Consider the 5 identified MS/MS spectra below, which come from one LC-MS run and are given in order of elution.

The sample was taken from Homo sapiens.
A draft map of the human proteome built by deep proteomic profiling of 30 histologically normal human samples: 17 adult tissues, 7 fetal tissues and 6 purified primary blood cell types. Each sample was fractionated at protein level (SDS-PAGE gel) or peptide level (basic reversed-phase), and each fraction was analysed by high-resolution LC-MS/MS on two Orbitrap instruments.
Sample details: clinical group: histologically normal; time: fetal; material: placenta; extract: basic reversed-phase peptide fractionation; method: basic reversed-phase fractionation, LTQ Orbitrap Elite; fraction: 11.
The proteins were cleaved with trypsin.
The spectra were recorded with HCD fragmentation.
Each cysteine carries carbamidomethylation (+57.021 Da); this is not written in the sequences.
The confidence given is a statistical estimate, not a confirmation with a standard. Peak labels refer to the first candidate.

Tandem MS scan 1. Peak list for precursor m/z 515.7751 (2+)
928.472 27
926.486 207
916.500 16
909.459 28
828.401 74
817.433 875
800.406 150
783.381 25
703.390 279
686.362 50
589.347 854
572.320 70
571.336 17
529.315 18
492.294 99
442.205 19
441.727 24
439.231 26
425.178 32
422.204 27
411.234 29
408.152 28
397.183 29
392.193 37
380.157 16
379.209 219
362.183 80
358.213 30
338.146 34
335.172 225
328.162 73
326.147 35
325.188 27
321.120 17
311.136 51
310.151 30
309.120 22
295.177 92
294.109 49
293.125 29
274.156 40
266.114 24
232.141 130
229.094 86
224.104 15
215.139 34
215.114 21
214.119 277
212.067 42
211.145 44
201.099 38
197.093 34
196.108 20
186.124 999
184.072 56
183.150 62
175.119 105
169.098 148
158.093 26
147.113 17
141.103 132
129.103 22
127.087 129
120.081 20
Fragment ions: 175.119 (y1 +R), 232.141 (y2 +G), 379.209 (y3 +F), 492.294 (y4 +I), 589.347 (y5 +P), 295.177 (y5^2+), 703.390 (y6 +N), 817.433 (y7 +N), 916.500 (y8 +V), 214.119 (b2 +NV), 328.162 (b3 +N), 442.205 (b4 +N), 158.093 (y1-NH3), 215.114 (y2-NH3), 362.183 (y3-NH3), 572.320 (y5-NH3), 686.362 (y6-NH3), 800.406 (y7-NH3), 196.108 (b2-H2O), 197.093 (b2-NH3), 310.151 (b3-H2O), 311.136 (b3-NH3), 425.178 (b4-NH3), 186.124 (a2), 183.150 (int(PI-CO)), 201.099 (int(NN-CO)), 211.145 (int(PI)), 229.094 (int(NN)), 325.188 (int(NPI)), 326.147 (int(NNP)), 358.213 (int(PIF)), 439.231 (int(NNPI)), 120.081 (imm F)
Ranking:
#1 NVNNPIFGR (0.99)
Protein match: Calpain-6 (CAPN6, Q9Y6Q1)

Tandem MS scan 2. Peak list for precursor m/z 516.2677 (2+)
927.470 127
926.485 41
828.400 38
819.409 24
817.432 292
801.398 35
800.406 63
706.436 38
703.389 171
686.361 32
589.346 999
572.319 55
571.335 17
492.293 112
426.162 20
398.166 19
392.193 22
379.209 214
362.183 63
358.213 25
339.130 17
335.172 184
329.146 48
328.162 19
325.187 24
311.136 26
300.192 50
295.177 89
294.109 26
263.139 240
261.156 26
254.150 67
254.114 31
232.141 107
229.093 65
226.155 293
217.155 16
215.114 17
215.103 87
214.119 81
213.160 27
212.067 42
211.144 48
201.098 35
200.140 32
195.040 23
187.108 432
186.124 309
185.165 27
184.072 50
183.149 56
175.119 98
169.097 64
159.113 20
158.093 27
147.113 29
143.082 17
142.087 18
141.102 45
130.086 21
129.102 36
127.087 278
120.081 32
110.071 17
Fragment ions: 175.119 (y1 +R), 232.141 (y2 +G), 379.209 (y3 +F), 492.293 (y4 +I), 589.346 (y5 +P), 295.177 (y5^2+), 703.389 (y6 +N), 817.432 (y7 +N), 215.103 (b2 +N[Deamidated]V), 329.146 (b3 +N), 158.093 (y1-NH3), 215.114 (y2-NH3), 362.183 (y3-NH3), 572.319 (y5-NH3), 686.361 (y6-NH3), 311.136 (b3-H2O), 426.162 (b4-NH3), 187.108 (a2), 183.149 (int(PI-CO)), 186.124 (int(VN-CO)), 201.098 (int(NN-CO)), 211.144 (int(PI)), 214.119 (int(VN)), 229.093 (int(NN)), 325.187 (int(NPI)), 328.162 (int(VNN)), 358.213 (int(PIF)), 120.081 (imm F)
Ranking:
#1 N[Deamidated]VNNPIFGR (0.98)
Protein match: Calpain-6 (CAPN6, Q9Y6Q1)

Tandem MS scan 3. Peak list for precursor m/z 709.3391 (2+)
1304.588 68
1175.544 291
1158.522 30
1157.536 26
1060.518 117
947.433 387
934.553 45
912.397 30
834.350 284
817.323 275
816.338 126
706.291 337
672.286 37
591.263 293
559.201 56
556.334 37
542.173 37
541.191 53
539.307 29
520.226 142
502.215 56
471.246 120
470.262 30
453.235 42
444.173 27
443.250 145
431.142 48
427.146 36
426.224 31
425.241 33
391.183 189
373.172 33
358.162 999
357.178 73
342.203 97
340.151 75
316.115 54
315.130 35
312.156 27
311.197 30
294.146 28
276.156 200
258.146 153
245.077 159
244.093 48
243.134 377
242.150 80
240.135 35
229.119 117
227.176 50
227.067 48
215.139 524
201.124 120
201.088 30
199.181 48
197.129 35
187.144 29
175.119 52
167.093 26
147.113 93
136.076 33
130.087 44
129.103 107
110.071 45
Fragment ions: 147.113 (y1 +K), 276.156 (y2 +E), 391.183 (y3 +D), 520.226 (y4 +Q[Deamidated]), 591.263 (y5 +A), 706.291 (y6 +D), 834.350 (y7 +Q), 947.433 (y8 +L), 1060.518 (y9 +L), 1175.544 (y10 +D), 1304.588 (y11 +E), 243.134 (b2 +LE), 358.162 (b3 +D), 471.246 (b4 +L), 129.103 (y1-H2O), 130.087 (y1-NH3), 258.146 (y2-H2O), 373.172 (y3-H2O), 502.215 (y4-H2O), 816.338 (y7-H2O), 817.323 (y7-NH3), 1157.536 (y10-H2O), 1158.522 (y10-NH3), 340.151 (b3-H2O), 453.235 (b4-H2O), 215.139 (a2), 443.250 (a4), 199.181 (int(LL-CO)), 201.088 (int(AQ[Deamidated])), 201.124 (int(DL-CO)), 227.067 (int(ED-H2O)), 227.176 (int(LL)), 229.119 (int(DL)), 242.150 (int(LQ)), 244.093 (int(QD)), 245.077 (int(ED)), 315.130 (int(QDA)), 316.115 (int(DAQ[Deamidated])), 342.203 (int(DLL)), 357.178 (int(LQD)), 431.142 (int(DAQ[Deamidated]D)), 444.173 (int(QDAQ[Deamidated])), 470.262 (int(DLLQ))
Ranking:
#1 LEDLLQDAQ[Deamidated]DEK (0.99)
Protein match: Plectin (PLEC, Q15149)

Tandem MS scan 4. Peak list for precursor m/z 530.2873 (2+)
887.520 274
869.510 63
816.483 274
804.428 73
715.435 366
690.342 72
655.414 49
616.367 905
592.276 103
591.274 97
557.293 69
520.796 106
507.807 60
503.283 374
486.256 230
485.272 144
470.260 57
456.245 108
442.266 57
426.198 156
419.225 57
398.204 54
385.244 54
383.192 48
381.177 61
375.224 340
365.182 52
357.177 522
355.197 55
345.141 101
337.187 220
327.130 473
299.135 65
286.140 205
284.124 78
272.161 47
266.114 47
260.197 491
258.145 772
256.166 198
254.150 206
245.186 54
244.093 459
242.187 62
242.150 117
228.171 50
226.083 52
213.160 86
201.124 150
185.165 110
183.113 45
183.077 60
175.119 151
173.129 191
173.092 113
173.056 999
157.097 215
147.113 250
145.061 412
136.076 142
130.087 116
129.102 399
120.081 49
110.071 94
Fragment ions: 147.113 (y1 +K), 260.197 (y2 +L), 375.224 (y3 +D), 503.283 (y4 +Q), 616.367 (y5 +I), 715.435 (y6 +V), 816.483 (y7 +T), 887.520 (y8 +A), 173.056 (b1 +[Carbamyl]-E), 244.093 (b2 +A), 345.141 (b3 +T), 557.293 (b5 +VI), 129.102 (y1-H2O), 130.087 (y1-NH3), 242.187 (y2-H2O), 485.272 (y4-H2O), 486.256 (y4-NH3), 869.510 (y8-H2O), 226.083 (b2-H2O), 327.130 (b3-H2O), 426.198 (b4-H2O), 145.061 (a1), 173.092 (int(AT)), 173.129 (int(TV-CO)), 183.113 (int(TV-H2O)), 185.165 (int(VI-CO)), 201.124 (int(TV)), 213.160 (int(VI)), 242.150 (int(IQ)), 254.150 (int(ATV-H2O)), 272.161 (int(ATV)), 357.177 (int(IQD)), 385.244 (int(ATVI)), 442.266 (int(TVIQ)), 456.245 (int(VIQD)), 470.260 (int(IQDL))
Ranking:
#1 [Carbamyl]-EATVIQDLK (0.99)
Protein match: Early endosome antigen 1 (EEA1, Q15075)

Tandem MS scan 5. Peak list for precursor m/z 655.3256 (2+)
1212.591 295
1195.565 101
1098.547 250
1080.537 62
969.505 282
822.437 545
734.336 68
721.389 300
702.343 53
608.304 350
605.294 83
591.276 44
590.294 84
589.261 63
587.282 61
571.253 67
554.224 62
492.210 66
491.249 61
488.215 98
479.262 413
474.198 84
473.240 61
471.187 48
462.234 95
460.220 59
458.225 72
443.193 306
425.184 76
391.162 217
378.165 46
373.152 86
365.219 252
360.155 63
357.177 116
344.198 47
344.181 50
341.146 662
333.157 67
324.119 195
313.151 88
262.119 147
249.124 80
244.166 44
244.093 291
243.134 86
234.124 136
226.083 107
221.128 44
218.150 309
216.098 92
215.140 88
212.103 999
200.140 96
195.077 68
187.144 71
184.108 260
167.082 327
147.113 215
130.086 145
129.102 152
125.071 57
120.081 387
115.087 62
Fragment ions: 147.113 (y1 +K), 218.150 (y2 +A), 365.219 (y3 +F), 479.262 (y4 +N), 608.304 (y5 +E), 721.389 (y6 +L), 822.437 (y7 +T), 969.505 (y8 +F), 1098.547 (y9 +E), 1212.591 (y10 +N), 212.103 (b2 +PN), 341.146 (b3 +E), 488.215 (b4 +F), 589.261 (b5 +T), 702.343 (b6 +L), 129.102 (y1-H2O), 130.086 (y1-NH3), 200.140 (y2-H2O), 462.234 (y4-NH3), 590.294 (y5-H2O), 591.276 (y5-NH3), 1080.537 (y9-H2O), 1195.565 (y10-NH3), 195.077 (b2-NH3), 324.119 (b3-NH3), 471.187 (b4-NH3), 571.253 (b5-H2O), 184.108 (a2), 313.151 (a3), 460.220 (a4), 187.144 (int(TL-CO)), 215.140 (int(TL)), 216.098 (int(NE-CO)), 221.128 (int(FT-CO)), 226.083 (int(NE-H2O)), 234.124 (int(NF-CO)), 243.134 (int(LE)), 244.093 (int(NE)), 249.124 (int(FT)), 262.119 (int(NF)), 333.157 (int(NFA)), 344.181 (int(TLE)), 357.177 (int(LEN)), 360.155 (int(EFT-H2O)), 373.152 (int(NEF-H2O)), 378.165 (int(EFT)), 391.162 (int(NEF)), 458.225 (int(TLEN)), 491.249 (int(EFTL)), 492.210 (int(NEFT)), 120.081 (imm F)
Ranking:
#1 PNEFTLENFAK (0.99)
Protein match: Aromatase (CYP19A1, P11511)